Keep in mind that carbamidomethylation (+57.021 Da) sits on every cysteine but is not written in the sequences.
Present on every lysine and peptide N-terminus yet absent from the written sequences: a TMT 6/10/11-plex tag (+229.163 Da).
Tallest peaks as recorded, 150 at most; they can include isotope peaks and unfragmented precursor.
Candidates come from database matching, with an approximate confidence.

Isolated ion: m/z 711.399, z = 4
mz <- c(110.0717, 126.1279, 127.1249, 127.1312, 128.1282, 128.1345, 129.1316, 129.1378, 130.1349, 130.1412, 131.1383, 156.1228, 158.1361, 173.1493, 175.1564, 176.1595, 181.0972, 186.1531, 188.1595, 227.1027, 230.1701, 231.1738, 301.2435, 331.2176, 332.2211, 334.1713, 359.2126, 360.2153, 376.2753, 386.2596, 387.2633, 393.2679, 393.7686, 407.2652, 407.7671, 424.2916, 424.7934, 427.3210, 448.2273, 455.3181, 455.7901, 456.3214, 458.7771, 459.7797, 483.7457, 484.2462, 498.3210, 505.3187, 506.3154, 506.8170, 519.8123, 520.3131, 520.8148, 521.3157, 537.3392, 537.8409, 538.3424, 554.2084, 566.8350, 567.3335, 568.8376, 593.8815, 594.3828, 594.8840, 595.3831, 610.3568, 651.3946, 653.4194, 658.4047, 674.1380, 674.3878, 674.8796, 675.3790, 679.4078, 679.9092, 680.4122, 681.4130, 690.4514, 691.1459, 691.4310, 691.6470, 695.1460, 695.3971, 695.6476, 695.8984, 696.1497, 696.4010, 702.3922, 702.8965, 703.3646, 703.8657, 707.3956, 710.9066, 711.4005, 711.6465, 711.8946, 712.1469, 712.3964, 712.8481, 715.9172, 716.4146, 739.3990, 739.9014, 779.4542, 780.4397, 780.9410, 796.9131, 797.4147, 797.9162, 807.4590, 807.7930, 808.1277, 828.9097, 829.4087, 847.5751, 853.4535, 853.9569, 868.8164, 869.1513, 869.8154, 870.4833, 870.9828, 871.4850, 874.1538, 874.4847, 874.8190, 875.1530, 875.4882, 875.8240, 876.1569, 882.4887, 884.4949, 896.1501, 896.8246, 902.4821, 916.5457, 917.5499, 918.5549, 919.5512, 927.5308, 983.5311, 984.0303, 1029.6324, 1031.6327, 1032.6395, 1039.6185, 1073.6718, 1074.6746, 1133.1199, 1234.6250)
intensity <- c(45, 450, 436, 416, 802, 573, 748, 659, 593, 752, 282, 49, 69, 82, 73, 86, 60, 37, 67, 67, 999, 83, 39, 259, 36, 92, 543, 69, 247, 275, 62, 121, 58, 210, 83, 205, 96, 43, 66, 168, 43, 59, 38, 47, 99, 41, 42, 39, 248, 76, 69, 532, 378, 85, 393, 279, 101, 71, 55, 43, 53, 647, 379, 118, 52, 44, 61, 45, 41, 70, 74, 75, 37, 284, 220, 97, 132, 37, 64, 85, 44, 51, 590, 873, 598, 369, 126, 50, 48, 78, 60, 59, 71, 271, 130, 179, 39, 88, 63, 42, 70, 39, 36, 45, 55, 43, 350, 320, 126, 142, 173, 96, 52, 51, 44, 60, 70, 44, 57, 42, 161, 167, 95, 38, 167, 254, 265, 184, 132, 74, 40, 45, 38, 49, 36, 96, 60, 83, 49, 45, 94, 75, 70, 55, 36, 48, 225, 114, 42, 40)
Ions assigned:
376.2753 y1
847.5751 y3
424.2916 y3 2+
1073.6718 y5
537.3392 y5 2+
593.8815 y6 2+
651.3946 y7 2+
715.9172 y8 2+
780.4397 y9 2+
853.9569 y10 2+
902.4821 y11 2+
359.2126 b1
407.2652 b3 2+
455.7901 b4 2+
1039.6185 b5
520.3131 b5 2+
568.8376 b6 2+
828.9097 b10 2+
707.3956 y8-NH3 2+
870.4833 y11-CH4SO 2+
331.2176 a1
695.3971 p-CH4SO 4+
711.4005 p 4+
681.4130 internal PKPE
230.1701 whole tag
126.1279 reporter
127.1249 reporter
127.1312 reporter
128.1282 reporter
128.1345 reporter
129.1316 reporter
129.1378 reporter
130.1349 reporter
130.1412 reporter
131.1383 reporter
231.1738 whole tag isotope
332.2211 a1 isotope
360.2153 b1 isotope
407.7671 b3 2+ isotope
424.7934 y3 2+ isotope
520.8148 b5 2+ isotope
521.3157 b5 2+ 2nd isotope
537.8409 y5 2+ isotope
538.3424 y5 2+ 2nd isotope
594.3828 y6 2+ isotope
594.8840 y6 2+ 2nd isotope
595.3831 y6 2+ 3rd isotope
695.6476 p-CH4SO 4+ isotope
695.8984 p-CH4SO 4+ 2nd isotope
696.1497 p-CH4SO 4+ 3rd isotope
711.6465 p 4+ isotope
711.8946 p 4+ 2nd isotope
712.1469 p 4+ 3rd isotope
716.4146 y8 2+ isotope
780.9410 y9 2+ isotope
829.4087 b10 2+ isotope
870.9828 y11-CH4SO 2+ isotope
871.4850 y11-CH4SO 2+ 2nd isotope
1074.6746 y5 isotope
Match: EPKPEPM[Oxidation]EEDLPENKK
Estimated confidence: high
PTMs: oxidation on M7
Formula: C114[13C]16H212N24[15N]4O39S
Calculated mass: 2841.5605 Da
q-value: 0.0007
From protein: Stress-induced-phosphoprotein 1 (Stip1, Q60864)
Location: 208-223
Protein's organism: Mus musculus
Measured neutral mass: 2841.567 Da
Residues whose order the peaks leave open: P2-K3, P12-E13, N14-K15

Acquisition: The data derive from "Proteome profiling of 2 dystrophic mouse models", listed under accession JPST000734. The sample is from Mus musculus. The digestion used trypsin. Instrument: Q Exactive, HCD.